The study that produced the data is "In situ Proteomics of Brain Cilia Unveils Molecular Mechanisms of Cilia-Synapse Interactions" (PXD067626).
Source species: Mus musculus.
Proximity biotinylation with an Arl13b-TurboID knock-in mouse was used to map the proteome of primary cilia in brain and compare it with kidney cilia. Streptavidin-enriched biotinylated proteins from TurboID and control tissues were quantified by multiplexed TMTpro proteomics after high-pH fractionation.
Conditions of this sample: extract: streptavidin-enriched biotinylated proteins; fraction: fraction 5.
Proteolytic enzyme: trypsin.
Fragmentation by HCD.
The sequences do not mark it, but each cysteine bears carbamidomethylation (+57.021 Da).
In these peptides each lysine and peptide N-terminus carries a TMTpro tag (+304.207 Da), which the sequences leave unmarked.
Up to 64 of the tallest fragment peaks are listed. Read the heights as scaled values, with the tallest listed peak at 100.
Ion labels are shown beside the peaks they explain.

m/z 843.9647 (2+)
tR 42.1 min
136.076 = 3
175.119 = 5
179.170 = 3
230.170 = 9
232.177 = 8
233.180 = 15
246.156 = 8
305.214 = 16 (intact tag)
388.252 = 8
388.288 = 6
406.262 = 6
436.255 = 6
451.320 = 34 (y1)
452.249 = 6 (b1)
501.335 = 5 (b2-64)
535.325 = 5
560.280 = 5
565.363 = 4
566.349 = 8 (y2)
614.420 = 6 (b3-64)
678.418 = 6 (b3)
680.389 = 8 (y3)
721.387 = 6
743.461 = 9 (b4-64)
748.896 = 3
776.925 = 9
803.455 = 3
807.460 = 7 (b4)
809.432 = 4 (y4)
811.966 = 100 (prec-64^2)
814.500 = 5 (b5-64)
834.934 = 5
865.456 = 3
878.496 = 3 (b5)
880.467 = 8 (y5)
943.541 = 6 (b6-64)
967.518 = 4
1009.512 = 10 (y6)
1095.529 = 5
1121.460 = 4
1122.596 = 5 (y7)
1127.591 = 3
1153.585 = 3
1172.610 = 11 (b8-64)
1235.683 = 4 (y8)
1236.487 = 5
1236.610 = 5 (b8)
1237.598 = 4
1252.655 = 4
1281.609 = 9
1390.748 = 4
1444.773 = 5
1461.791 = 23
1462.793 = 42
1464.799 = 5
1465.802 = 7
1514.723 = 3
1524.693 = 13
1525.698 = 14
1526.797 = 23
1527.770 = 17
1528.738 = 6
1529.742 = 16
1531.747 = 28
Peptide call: M(+15.99)LLEAENDK, 0.99
PTMs: oxidation on M1; Elemental formula: C60[13C]14H125N13[15N]4O24S; Explained intensity: 42%; Bond coverage: 8 of 8; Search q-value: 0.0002; Protein match: Protein furry homolog (Fry, E9Q8I9); Position in protein: 1074-1082; Taxon: Mus musculus